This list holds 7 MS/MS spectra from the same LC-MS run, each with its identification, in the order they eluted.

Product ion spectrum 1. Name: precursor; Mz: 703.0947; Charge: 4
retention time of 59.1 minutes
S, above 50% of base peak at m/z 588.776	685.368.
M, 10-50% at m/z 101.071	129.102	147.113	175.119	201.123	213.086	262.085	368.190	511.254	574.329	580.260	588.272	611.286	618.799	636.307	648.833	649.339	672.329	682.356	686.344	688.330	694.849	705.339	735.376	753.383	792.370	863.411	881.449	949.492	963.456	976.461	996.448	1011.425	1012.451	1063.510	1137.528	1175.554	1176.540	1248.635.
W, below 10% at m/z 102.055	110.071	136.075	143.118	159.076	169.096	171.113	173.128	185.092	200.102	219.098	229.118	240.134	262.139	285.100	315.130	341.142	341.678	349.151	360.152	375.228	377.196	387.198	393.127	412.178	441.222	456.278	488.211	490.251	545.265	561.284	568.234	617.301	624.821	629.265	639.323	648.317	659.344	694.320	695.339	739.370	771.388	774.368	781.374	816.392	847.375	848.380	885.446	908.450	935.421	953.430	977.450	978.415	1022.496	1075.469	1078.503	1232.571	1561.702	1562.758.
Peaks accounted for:
| m/z | ion |
|---|---|
| 147.113 | y1+ |
| 262.139 | y2+ |
| 375.228 | y3+ |
| 490.251 | y4+ |
| 561.284 | y5+ |
| 648.317 | y6+ |
| 705.339 | y7+ |
| 792.370 | y8+ |
| 863.411 | y9+ |
| 1063.510 | y11+ |
| 781.374 | y16++ |
| 682.356 | b8+ |
| 341.678 | b8++ |
| 753.383 | b9+ |
| 377.196 | b9++ |
| 881.449 | b10+ |
| 441.222 | b10++ |
| 1248.635 | b14+ |
| 624.821 | b14++ |
| 129.102 | y1-H2O+ |
| 774.368 | y8-H2O+ |
| 735.376 | b9-H2O+ |
| 368.190 | b9-H2O++ |
| 908.450 | b20-H2O++ |
| 240.134 | PAA internal |
| 315.130 | AADG internal |
| 341.142 | QPD internal |
| 101.071 | Imm-Q |
Candidate: AAKPAADGAQPAAQPDQSASLASGSADIDK [good]
Modifications: none
Chemical formula: C116H189N35O46
Intensity explained: 31%
Bonds covered: 14 of 29
Taxon: Rhizobium johnstonii

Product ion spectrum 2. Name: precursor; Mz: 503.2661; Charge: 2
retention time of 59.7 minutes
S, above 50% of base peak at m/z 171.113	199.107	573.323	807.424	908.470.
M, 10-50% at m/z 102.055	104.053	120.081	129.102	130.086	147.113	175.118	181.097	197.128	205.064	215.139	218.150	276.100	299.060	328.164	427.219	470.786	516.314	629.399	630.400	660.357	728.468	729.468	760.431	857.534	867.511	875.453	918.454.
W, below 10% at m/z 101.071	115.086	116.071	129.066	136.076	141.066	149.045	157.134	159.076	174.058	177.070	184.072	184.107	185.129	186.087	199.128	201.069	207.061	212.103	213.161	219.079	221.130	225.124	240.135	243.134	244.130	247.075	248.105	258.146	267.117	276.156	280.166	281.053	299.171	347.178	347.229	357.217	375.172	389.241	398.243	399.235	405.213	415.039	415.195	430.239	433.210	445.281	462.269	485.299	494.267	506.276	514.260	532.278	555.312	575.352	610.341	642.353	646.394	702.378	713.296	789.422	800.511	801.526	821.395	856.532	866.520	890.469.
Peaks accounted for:
| m/z | ion |
|---|---|
| 147.113 | y1+ |
| 276.156 | y2+ |
| 389.241 | y3+ |
| 573.323 | y5+ |
| 660.357 | y6+ |
| 807.424 | y7+ |
| 908.470 | y8+ |
| 199.107 | b2+ |
| 433.210 | b4+ |
| 129.102 | y1-H2O+ |
| 130.086 | y1-NH3+ |
| 258.146 | y2-H2O+ |
| 555.312 | y5-H2O+ |
| 890.469 | y8-H2O+ |
| 181.097 | b2-H2O+ |
| 328.164 | b3-H2O+ |
| 415.195 | b4-H2O+ |
| 171.113 | a2+ |
| 405.213 | a4+ |
| 215.139 | LE-CO internal |
| 225.124 | LE-H2O internal |
| 243.134 | LE internal |
| 427.219 | PSLE internal |
| 102.055 | Imm-E |
| 120.081 | Imm-F |
Candidate: PTFSPSLEK [firm]
Modifications: none
Chemical formula: C46H72N10O15
Intensity explained: 50%
Bonds covered: 7 of 8
Probably co-isolated: M(+15.99)GAVLANIAK [z=2] - b2+ 205.064, y2+ 218.150, b3+ 276.100, b4+ 375.172, y5+ 516.314, y6+ 629.399, y7+ 728.468

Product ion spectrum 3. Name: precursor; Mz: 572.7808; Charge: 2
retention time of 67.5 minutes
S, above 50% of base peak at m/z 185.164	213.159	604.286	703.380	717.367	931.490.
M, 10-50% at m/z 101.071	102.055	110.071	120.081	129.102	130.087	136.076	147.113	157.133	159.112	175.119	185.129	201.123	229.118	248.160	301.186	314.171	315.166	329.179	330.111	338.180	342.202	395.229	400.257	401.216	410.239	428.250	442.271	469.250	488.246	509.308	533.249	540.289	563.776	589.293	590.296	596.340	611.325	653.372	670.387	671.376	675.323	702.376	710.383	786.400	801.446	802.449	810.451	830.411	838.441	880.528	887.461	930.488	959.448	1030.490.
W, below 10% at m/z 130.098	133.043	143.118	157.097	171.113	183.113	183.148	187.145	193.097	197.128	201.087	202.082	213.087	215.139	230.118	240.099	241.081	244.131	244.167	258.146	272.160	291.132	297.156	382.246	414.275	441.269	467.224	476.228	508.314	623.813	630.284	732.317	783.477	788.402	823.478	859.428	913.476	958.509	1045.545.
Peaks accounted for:
| m/z | ion |
|---|---|
| 147.113 | y1+ |
| 248.160 | y2+ |
| 395.229 | y3+ |
| 508.314 | y4+ |
| 671.376 | y5+ |
| 786.400 | y6+ |
| 887.461 | y7+ |
| 129.102 | y1-H2O+ |
| 130.087 | y1-NH3+ |
| 653.372 | y5-H2O+ |
| 240.099 | b2-H2O+ |
| 241.081 | b2-NH3+ |
| 732.317 | b6-H2O+ |
| 101.071 | a1+ |
| 563.776 | prec-H2O++ |
| 102.055 | Imm-E |
| 120.081 | Imm-F |
| 136.076 | Imm-Y |
Candidate: QETDYIFTK [good]
Modifications: none
Chemical formula: C52H77N11O18
Intensity explained: 16%
Bonds covered: 7 of 8
Probably co-isolated: LVEVITSPER [z=2] - y1+ 175.119, b2+ 213.159, b3+ 342.202, y3+ 401.216, b4+ 441.269, y4+ 488.246, y5+ 589.293, y6+ 702.376, y7+ 801.446, y8+ 930.488

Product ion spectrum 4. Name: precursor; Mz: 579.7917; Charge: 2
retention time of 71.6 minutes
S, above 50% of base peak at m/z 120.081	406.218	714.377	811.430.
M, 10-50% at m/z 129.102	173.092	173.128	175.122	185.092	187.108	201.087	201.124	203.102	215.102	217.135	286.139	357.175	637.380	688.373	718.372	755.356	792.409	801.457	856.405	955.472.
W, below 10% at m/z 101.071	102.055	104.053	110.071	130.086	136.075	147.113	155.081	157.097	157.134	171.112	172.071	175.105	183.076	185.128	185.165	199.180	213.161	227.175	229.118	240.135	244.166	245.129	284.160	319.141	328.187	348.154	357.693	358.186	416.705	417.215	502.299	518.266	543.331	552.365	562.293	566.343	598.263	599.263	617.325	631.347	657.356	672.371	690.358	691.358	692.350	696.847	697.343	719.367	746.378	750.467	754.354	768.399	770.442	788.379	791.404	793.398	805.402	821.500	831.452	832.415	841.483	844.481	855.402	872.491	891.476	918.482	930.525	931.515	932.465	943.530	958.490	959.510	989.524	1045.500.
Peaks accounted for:
| m/z | ion |
|---|---|
| 502.299 | y4+ |
| 617.325 | y5+ |
| 714.377 | y6+ |
| 357.693 | y6++ |
| 811.430 | y7+ |
| 406.218 | y7++ |
| 958.490 | y8+ |
| 201.087 | b2+ |
| 348.154 | b3+ |
| 183.076 | b2-H2O+ |
| 102.055 | a1+ |
| 173.092 | a2+ |
| 328.187 | EVV internal |
| 120.081 | Imm-F |
Candidate: EAFPPDEVVR [firm]
Modifications: none
Chemical formula: C52H79N13O17
Intensity explained: 38%
Bonds covered: 5 of 9
Probably co-isolated: DVAALGITNQR [z=2] - b2+ 215.102, b3+ 286.139, b4+ 357.175, y4+ 518.266, y5+ 631.347, y6+ 688.373, y7+ 801.457, y8+ 872.491, y9+ 943.530

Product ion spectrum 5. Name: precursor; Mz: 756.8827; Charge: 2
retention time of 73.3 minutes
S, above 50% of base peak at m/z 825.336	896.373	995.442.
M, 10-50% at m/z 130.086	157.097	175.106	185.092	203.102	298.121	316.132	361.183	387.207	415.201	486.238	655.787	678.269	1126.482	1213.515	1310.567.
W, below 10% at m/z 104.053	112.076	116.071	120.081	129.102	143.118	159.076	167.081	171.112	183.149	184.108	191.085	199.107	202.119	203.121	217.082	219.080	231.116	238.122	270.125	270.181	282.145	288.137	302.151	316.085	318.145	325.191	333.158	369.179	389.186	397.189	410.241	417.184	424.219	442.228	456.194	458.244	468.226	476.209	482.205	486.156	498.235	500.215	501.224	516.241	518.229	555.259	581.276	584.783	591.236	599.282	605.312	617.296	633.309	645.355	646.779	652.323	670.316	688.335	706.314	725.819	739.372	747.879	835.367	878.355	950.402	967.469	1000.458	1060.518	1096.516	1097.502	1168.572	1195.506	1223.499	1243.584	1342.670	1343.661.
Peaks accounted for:
| m/z | ion |
|---|---|
| 739.372 | y6+ |
| 967.469 | y8+ |
| 1096.516 | y9+ |
| 1243.584 | y10+ |
| 1342.670 | y11+ |
| 171.112 | b2+ |
| 270.181 | b3+ |
| 129.102 | y1-H2O+ |
| 130.086 | y1-NH3+ |
| 361.183 | y6-H2O++ |
| 143.118 | a2+ |
| 747.879 | prec-H2O++ |
| 120.081 | Imm-F |
Candidate: AVVFEDIDDYKAK [good]
Modifications: none
Chemical formula: C69H105N15O23
Intensity explained: 8%
Bonds covered: 5 of 12
Probably co-isolated: TTPSMVAFSDDGER [z=2] - b2+ 203.102, y4+ 476.209, b5+ 518.229, y5+ 591.236, b6+ 617.296, y6+ 678.269, b7+ 688.335, y7+ 825.336, y8+ 896.373, y9+ 995.442, y10+ 1126.482, y11+ 1213.515, y12+ 1310.567

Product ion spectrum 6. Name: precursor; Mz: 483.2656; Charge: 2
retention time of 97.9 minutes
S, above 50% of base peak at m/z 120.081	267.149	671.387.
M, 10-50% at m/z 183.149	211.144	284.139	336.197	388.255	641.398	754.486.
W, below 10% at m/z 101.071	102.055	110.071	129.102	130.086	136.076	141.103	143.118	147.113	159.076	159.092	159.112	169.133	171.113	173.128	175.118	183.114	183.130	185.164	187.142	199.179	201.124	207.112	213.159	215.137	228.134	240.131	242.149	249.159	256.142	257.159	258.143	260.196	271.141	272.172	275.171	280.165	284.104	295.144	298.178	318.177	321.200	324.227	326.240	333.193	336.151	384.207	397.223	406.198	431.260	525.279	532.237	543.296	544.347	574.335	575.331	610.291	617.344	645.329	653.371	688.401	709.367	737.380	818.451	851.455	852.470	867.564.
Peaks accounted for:
| m/z | ion |
|---|---|
| 147.113 | y1+ |
| 275.171 | y2+ |
| 388.255 | y3+ |
| 574.335 | y4+ |
| 671.387 | y5+ |
| 336.197 | y5++ |
| 818.451 | y6+ |
| 295.144 | b2+ |
| 129.102 | y1-H2O+ |
| 130.086 | y1-NH3+ |
| 257.159 | y2-H2O+ |
| 258.143 | y2-NH3+ |
| 267.149 | a2+ |
| 242.149 | IQ internal |
| 256.142 | PW-CO internal |
| 284.139 | PW internal |
| 397.223 | PWI internal |
| 525.279 | PWIQ internal |
| 101.071 | Imm-Q |
| 120.081 | Imm-F |
| 159.092 | Imm-W |
Candidate: FFPWIQK [firm]
Modifications: none
Chemical formula: C51H68N10O9
Intensity explained: 62%
Bonds covered: 6 of 6

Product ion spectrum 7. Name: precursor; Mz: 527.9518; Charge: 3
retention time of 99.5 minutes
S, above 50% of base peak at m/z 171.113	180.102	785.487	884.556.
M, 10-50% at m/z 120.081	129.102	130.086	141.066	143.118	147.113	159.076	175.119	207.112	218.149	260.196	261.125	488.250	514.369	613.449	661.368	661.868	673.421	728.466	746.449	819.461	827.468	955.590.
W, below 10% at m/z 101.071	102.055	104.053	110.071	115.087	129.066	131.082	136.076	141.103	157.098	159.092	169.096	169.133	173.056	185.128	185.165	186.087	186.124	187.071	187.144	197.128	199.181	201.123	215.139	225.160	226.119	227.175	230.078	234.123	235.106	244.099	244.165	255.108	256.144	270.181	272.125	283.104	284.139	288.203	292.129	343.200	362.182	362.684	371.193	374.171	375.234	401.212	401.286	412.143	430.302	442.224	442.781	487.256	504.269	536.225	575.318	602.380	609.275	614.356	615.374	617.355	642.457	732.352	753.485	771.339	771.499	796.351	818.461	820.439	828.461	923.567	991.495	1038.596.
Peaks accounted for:
| m/z | ion |
|---|---|
| 147.113 | y1+ |
| 218.149 | y2+ |
| 602.380 | y6+ |
| 673.421 | y7+ |
| 923.567 | y9+ |
| 1038.596 | y10+ |
| 661.368 | y12++ |
| 261.125 | b2+ |
| 796.351 | b6+ |
| 129.102 | y1-H2O+ |
| 130.086 | y1-NH3+ |
| 201.123 | y2-NH3+ |
| 197.128 | b2-CH4SO+ |
| 104.053 | Imm-M |
| 110.071 | Imm-H |
| 159.092 | Imm-W |
| 661.868 | y12++ M+1 |
Candidate: LM(+15.99)PWDHLAGTLIAK [good]
Modifications: oxidation on M2
Chemical formula: C73H116N18O19S
Intensity explained: 17%
Bonds covered: 8 of 13
Probably co-isolated: VAVGDVLLIR [z=2] - b2+ 171.113, y1+ 175.119, b3+ 270.181, y2+ 288.203, y3+ 401.286, y4+ 514.369, y6+ 728.466, y7+ 785.487, y8+ 884.556, y9+ 955.590

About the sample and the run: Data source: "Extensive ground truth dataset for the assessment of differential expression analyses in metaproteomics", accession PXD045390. Peptides were produced with trypsin as the protease. The fragmentation method was HCD, and the measurements were made on Orbitrap Exploris 480.